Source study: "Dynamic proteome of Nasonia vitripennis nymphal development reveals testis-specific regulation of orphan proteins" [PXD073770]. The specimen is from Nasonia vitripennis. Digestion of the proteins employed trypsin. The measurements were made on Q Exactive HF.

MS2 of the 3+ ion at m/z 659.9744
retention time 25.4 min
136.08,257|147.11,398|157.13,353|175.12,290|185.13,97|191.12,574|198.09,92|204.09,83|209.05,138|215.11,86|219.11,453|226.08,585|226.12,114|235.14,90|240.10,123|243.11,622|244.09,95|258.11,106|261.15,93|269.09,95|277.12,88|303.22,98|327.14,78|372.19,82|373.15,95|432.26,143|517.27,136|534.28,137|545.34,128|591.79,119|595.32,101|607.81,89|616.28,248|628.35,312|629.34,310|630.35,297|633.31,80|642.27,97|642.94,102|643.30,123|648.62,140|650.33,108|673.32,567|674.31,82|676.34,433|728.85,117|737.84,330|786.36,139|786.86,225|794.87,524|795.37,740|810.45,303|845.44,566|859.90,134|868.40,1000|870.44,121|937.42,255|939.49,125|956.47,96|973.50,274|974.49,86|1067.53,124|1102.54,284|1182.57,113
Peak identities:
147.11,y1
432.26,y3
545.34,y4
810.45,y6
939.49,y7
534.28,y8^2+
1182.57,y9
591.79,y9^2+
673.32,y10^2+
737.84,y11^2+
794.87,y12^2+
868.40,y13^2+
243.11,b2
728.85,y11-18^2+
786.36,y12-17^2+
859.90,y13-17^2+
226.08,b2-17
373.15,b3-17
215.11,a2
240.10,QE-18 internal
244.09,NE internal
258.11,QE internal
136.08,immonium Y
786.86,y12-17^2+ 13C
795.37,y12^2+ 13C
Peptide: NQFNEYDQEHQIREK
Estimated confidence: 0.99
PTMs: none
Chemical formula: C84H124N26O30
Calculated mass: 1976.8977 Da
Intensity explained: 50%
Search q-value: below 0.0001
Species: Nasonia vitripennis
Measured neutral mass: 1976.901 Da
Order taken from the database: N1-Q2, H10-Q11, R13-E14
Probably mixed in: AFEQSQLQQNK, 2+, precursor 660.83. Ions: b2 219.11, y2 261.15, y4 517.27, y5 630.35, y7 845.44, y8 973.50, y9 1102.54